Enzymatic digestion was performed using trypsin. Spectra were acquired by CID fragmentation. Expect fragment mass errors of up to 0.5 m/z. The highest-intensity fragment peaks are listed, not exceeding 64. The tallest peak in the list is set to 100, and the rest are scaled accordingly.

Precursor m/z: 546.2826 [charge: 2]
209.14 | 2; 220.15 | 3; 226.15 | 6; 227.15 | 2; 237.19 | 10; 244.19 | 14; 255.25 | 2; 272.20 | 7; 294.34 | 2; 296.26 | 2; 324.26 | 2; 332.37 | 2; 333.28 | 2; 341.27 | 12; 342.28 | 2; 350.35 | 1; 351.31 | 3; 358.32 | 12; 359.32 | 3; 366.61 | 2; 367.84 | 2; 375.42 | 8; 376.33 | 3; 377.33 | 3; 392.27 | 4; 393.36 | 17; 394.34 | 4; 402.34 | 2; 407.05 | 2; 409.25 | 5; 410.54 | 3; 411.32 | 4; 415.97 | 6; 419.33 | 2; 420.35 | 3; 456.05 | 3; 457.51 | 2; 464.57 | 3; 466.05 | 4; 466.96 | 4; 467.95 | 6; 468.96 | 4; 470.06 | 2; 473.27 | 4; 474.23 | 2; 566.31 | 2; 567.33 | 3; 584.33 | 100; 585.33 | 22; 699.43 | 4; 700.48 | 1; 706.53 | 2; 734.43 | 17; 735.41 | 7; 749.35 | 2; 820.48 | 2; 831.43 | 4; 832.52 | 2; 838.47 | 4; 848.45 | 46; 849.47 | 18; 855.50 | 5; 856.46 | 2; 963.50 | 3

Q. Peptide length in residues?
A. Residues: 9.

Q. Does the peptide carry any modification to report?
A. No reportable modification.

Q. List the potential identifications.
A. VHRDPENPK [confident]

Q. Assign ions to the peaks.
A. 226.15 [y2-H2O], 237.19 [b2], 244.19 [y2], 341.27 [y3-NH3 or y6-H2O^2+], 358.32 [y3], 359.32 [y3 isotope], 375.42 [b3-H2O], 393.36 [b3], 394.34 [b3 isotope], 566.31 [y5-H2O], 567.33 [y5-NH3], 584.33 [y5], 585.33 [y5 isotope], 699.43 [y6], 700.48 [y6 isotope], 734.43 [b6], 735.41 [b6 isotope], 820.48 [a7], 831.43 [b7-NH3], 832.52 [b7-NH3 isotope], 838.47 [y7-NH3], 848.45 [b7], 849.47 [b7 isotope], 855.50 [y7], 856.46 [y7 isotope]

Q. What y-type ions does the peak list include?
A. y2, y3, y5, y6 and y7.

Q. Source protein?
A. Aspartate-semialdehyde dehydrogenase (asd, Q6MQI2, Bdellovibrio bacteriovorus), residues 289 to 297.

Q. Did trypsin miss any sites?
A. Missed cleavage count: 1; located after R3.

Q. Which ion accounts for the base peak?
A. The signal at m/z 584.33 corresponds to y5, namely the last 5 residues (PENPK), charge 1+.